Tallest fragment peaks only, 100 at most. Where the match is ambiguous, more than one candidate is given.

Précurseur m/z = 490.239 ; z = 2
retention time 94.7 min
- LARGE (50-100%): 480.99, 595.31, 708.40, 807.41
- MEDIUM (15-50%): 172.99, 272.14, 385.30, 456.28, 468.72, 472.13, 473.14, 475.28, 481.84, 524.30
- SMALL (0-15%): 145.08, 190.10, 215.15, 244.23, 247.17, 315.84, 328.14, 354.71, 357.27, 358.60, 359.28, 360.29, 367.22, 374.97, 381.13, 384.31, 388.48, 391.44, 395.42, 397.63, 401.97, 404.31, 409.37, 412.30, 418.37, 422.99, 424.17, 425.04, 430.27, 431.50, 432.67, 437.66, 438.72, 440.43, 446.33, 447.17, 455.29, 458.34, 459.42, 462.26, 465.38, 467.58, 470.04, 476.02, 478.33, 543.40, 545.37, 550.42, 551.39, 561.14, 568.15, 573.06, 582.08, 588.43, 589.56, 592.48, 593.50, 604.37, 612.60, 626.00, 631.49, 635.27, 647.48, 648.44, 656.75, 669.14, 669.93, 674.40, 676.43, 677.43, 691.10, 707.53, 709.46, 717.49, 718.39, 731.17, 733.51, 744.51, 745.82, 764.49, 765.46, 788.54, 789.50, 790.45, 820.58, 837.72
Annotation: 524.30 [y4], 595.31 [y5], 708.40 [y6], 807.41 [y7], 172.99 [b1], 272.14 [b2], 385.30 [b3], 456.28 [b4], 718.39 [b6], 789.50 [y7-H2O], 367.22 [b3-H2O], 145.08 [a1], 357.27 [a3], 480.99 [prec-H2O 2+], 709.46 [y6 M+1]
Proposed peptide: [Carbamyl]-EVIADFDK, 90%
Monoisotopic mass: 978.4658 Da
Bond coverage: 5 of 7
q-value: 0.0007

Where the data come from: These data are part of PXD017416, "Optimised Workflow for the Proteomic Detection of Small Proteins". The sample was prepared from Bacillus subtilis subsp. subtilis str. 168. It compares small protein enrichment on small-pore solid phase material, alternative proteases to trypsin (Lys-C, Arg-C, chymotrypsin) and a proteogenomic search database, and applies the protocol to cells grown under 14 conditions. The proteins underwent trypsin digestion. The peptide ions were fragmented by CID. Fragment masses are of low resolution, good to about 0.5 m/z.